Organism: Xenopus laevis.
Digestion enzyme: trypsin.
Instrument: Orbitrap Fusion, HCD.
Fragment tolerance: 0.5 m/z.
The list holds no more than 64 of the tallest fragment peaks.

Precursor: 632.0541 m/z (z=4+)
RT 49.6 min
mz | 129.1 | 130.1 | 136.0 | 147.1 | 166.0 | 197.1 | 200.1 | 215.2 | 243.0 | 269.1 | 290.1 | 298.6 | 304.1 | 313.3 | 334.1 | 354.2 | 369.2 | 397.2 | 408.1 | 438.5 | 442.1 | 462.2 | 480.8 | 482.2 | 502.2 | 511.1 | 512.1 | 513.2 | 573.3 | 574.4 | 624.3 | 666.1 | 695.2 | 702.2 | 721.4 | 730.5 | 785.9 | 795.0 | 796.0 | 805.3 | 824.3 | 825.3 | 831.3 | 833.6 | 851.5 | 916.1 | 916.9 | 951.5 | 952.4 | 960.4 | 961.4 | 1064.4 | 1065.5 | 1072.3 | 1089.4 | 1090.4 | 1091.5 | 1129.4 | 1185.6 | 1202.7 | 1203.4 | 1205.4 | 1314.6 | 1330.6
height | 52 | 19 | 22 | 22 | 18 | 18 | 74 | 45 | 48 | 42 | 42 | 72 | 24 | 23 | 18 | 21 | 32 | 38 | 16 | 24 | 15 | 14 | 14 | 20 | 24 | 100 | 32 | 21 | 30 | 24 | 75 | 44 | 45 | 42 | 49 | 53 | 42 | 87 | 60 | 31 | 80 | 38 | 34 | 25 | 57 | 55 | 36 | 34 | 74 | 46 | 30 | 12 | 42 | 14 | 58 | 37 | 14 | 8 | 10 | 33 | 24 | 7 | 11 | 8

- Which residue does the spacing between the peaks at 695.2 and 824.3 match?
  The residue mass of glutamate (E) is 129.0, which matches the gap of 129.1.

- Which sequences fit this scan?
  MHQNIAELEEQLEEEEAARQK, very high, 99%

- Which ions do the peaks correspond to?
  147.1 y1+, 269.1 b2+, 369.2 a3+, 397.2 b3+, 438.5 y11-H2O+++ or y11-NH3+++, 480.8 y8++, 502.2 y4+, 511.1 b4+, 512.1 b4+ isotope, 573.3 y5+, 624.3 b5+, 666.1 y11++, 695.2 b6+, 702.2 y6+, 730.5 y12++, 795.0 y13++, 824.3 b7+, 825.3 b7+ isotope, 831.3 y7+, 851.5 y14++, 916.1 y15++, 951.5 y16++, 960.4 y8+, 961.4 y8+ isotope, 1065.5 y18++, 1072.3 y9-NH3+, 1089.4 y9+, 1090.4 y9+ isotope, 1129.4 y19++, 1330.6 y11+

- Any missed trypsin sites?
  Missed cleavage count: 1; located after R19.

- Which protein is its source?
  Myosin-9 (myh9.S, A0A1L8GGP5), residues 941 to 961.